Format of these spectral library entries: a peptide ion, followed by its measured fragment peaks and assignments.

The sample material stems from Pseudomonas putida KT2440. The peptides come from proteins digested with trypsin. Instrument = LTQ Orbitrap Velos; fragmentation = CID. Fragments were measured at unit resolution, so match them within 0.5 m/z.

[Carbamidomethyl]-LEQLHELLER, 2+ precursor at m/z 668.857
268.24:5
272.22:20 a2
300.17:19 b2
303.33:10
304.22:7
383.22:6
399.05:7
417.27:13 y3
428.25:28 b3
429.25:7 b3 iso1
510.50:23
511.29:8
530.28:39 y4
531.28:8 y4 iso1
541.26:12 b4
565.32:6
569.11:5
574.88:17 y9-H2O²⁺
583.83:8 y9²⁺
589.02:7
595.53:7
622.11:9
624.26:5
628.49:5
630.43:7
631.50:8
633.28:6
634.33:9
636.33:5
637.49:10
641.33:25 y5-H2O
642.34:10 y5-H2O iso1
674.33:5
678.38:6 b5
701.39:7
715.61:8
718.23:7
760.27:6
783.72:6
796.40:100 y6
797.34:34 y6 iso1
807.31:21 b6
808.40:7 b6 iso1
815.26:5
830.37:9
863.41:6
872.93:23
874.09:6
894.47:5
909.38:39 y7
910.31:14 y7 iso1
920.31:10 b7
921.40:5 b7 iso1
993.37:11
994.39:7
1019.43:5 y8-H2O
1020.40:12 y8-NH3
1033.29:8 b8
1037.35:49 y8
1038.36:16 y8 iso1
1039.36:6
1162.43:7 b9
1166.47:14 y9
1167.41:7 y9 iso1
Assignment confidence: 85%